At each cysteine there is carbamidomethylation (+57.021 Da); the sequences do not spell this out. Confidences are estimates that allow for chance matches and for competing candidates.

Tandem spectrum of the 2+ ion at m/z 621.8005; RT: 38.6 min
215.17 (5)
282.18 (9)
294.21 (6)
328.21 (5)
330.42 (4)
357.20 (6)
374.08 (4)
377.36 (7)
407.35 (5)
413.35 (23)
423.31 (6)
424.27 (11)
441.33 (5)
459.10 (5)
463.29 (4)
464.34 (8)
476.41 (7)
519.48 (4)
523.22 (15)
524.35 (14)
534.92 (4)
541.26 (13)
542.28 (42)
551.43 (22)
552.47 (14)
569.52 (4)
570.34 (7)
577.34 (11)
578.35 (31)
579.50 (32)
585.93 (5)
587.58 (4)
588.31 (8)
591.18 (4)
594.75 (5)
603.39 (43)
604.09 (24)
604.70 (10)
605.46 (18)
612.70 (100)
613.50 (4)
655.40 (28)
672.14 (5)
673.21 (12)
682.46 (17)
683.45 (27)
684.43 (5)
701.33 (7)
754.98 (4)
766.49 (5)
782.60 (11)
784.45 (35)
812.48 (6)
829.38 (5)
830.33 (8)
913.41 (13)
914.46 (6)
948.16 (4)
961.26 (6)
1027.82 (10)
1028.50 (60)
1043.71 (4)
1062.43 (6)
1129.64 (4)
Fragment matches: {"282.18": "y2+ +TR[+6.0201]", "413.35": "y3+ +M", "542.28": "y4+ +E", "655.40": "y5+ +I", "328.21": "y5++", "784.45": "y6+ +E", "913.41": "y7+ +E", "1028.50": "y8+ +D", "1129.64": "y9+ +T", "215.17": "b2+ +LT", "459.10": "b4+ +DE", "588.31": "b5+ +E", "701.33": "b6+ +I", "830.33": "b7+ +E", "1062.43": "b9+ +MT", "766.49": "y6-H2O+", "441.33": "b4-H2O+", "570.34": "b5-H2O+", "683.45": "b6-H2O+", "812.48": "b7-H2O+", "612.70": "precursor-H2O++", "684.43": "b6-H2O+ isotope", "914.46": "y7+ isotope"}
Potential peptides:
- LTDEEIEMTR[+6.0201] (confidence 99%)
Elemental formula: C44[13C]6H85N13O21S
Calculated monoisotopic mass: 1241.5905 Da
Backbone bonds with an ion: 9 of 9
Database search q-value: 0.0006
Source protein: Mitochondrial-processing peptidase subunit alpha (Pmpca, Q9DC61)
Measured neutral mass: 1241.586 Da
Stretches of unproven order: none

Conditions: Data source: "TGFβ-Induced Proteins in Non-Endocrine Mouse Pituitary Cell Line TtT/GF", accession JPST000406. Sample species: Mus musculus. enzyme=trypsin. Mass spectrometer used: LTQ Orbitrap. Expect fragment mass errors of up to 0.5 m/z.